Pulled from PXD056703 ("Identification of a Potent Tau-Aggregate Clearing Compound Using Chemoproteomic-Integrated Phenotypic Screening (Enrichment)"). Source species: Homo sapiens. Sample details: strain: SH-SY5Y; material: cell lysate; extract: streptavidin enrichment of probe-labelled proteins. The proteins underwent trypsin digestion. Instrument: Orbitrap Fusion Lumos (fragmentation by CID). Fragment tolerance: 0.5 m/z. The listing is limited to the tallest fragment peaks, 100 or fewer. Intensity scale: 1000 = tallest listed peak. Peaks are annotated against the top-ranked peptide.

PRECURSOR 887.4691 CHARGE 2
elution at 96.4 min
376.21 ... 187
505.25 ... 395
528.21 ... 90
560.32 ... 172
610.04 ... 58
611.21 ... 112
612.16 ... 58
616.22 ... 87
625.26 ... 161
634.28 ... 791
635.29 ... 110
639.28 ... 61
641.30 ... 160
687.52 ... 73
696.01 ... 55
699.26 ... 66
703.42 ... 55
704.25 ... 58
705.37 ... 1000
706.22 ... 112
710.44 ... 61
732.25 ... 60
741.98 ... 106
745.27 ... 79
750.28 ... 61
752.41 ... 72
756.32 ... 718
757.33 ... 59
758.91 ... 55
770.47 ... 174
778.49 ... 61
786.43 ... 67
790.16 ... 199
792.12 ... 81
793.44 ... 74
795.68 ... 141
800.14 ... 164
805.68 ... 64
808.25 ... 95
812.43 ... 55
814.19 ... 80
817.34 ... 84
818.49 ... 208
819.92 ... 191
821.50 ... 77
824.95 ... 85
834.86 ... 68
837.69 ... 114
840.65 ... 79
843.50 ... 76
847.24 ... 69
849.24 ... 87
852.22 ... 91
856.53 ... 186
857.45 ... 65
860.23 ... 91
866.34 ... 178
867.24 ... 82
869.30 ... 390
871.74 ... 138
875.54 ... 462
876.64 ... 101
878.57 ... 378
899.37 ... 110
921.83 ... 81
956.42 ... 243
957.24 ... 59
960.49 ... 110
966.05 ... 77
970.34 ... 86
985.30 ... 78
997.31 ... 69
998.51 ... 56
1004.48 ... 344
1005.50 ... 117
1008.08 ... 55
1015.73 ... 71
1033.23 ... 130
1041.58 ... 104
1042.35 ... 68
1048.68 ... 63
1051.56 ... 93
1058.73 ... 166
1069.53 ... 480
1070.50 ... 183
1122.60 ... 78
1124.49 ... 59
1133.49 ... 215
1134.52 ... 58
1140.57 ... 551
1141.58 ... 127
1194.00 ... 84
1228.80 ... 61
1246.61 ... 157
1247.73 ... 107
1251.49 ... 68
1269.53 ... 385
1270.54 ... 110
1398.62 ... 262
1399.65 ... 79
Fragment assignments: 705.37 = y4 | 634.28 = y3 | 1140.57 = b11 | 1069.53 = b10 | 875.54 = y6 | 505.25 = y2 | 1269.53 = b12 | 878.57 = parent-H2O^2 | 1004.48 = y7 | 1398.62 = b13 | 956.42 = b9 | 1133.49 = y8 | 818.49 = y5 | 376.21 = y1 | 1070.50 = b10 13C | 770.47 = b7 | 641.30 = b6 | 1246.61 = y9 | 1141.58 = b11 13C | 1005.50 = y7 13C | 706.22 = y4 13C | 899.37 = b8 | 1270.54 = b12 13C | 635.29 = y3 13C | 1247.73 = y9 13C | 876.64 = y6 13C | 1051.56 = b10-H2O | 528.21 = b5 | 1399.65 = b13 13C | 1122.60 = b11-H2O | 752.41 = b7-H2O | 1251.49 = b12-H2O | 957.24 = b9 13C | 1134.52 = y8 13C
Call: VADLELEEGLAEEK[+229.1629] [almost certain]
PTMs: a TMT 6/10/11-plex tag on K14
Monoisotopic mass: 1772.9247 Da
Cleavages seen: 9 of 13
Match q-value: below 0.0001
Protein: Calcium/calmodulin-dependent protein kinase type IV (CAMK4, Q16566)
Organism: Homo sapiens
Neutral mass: 1772.924 Da
Residues whose order the peaks leave open: V1-E5